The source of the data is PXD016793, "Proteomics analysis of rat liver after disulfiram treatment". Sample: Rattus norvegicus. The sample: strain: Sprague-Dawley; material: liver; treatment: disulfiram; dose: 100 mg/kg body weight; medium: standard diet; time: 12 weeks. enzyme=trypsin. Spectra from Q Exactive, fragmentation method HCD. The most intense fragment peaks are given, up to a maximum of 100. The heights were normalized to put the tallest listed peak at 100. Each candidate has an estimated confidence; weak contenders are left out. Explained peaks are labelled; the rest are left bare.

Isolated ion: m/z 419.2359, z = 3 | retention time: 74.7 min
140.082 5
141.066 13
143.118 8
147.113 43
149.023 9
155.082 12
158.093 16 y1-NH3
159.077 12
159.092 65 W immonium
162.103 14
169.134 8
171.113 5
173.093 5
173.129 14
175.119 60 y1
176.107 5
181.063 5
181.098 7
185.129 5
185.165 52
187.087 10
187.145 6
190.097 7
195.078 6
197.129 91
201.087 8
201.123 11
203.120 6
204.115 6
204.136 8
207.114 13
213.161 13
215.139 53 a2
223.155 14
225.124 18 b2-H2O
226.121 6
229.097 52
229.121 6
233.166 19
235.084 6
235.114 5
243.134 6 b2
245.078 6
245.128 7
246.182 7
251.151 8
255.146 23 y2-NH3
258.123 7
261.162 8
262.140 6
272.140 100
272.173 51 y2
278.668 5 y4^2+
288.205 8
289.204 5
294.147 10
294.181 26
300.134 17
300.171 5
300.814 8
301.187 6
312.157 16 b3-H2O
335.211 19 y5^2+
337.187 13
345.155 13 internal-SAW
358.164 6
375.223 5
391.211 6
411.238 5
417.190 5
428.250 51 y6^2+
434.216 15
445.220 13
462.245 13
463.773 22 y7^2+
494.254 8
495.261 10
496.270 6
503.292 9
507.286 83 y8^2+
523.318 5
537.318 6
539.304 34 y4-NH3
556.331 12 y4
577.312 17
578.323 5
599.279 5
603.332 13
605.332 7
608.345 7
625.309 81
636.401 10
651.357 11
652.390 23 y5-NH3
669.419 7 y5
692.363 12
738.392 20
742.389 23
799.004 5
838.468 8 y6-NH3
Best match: ELSAWIQRPR (99%)
Mods: none | Calculated mass: 1254.6833 Da | Share of listed intensity explained: 35% | Backbone bonds with an ion: 7 of 9 | Taxon: Rattus norvegicus | Order not shown by the fragments: E1-L2, Q7-R8